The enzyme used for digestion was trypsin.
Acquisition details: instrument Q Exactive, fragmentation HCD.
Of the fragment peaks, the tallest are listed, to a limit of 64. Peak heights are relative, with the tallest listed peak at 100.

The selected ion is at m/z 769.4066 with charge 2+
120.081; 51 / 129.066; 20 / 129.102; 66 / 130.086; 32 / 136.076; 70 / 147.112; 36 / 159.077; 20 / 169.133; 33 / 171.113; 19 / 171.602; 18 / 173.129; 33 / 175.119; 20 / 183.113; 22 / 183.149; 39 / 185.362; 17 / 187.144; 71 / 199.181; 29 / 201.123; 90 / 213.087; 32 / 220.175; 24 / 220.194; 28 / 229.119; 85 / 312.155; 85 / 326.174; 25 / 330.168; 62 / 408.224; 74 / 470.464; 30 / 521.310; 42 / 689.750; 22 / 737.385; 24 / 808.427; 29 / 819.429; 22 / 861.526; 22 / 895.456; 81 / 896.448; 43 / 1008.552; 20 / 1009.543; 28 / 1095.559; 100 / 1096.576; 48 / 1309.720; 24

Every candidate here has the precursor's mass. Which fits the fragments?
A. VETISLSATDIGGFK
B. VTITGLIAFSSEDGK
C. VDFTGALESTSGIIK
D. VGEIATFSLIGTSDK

Selected: A, VETISLSATDIGGFK. Ion types: b and y; matched: 11 for A, 2 for B, 1 for C and 1 for D.

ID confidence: 0.99
Peak annotations: 120.081 = Imm-F, 129.102 = y1-H2O, 130.086 = y1-NH3, 147.112 = y1, 159.077 = internal-SA, 171.113 = internal-IG, 201.123 = a2, 229.119 = b2, 312.155 = b3-H2O, 330.168 = b3, 408.224 = y4, 521.310 = y5, 737.385 = y7, 808.427 = y8, 895.456 = y9, 1008.552 = y10, 1095.559 = y11, 1309.720 = y13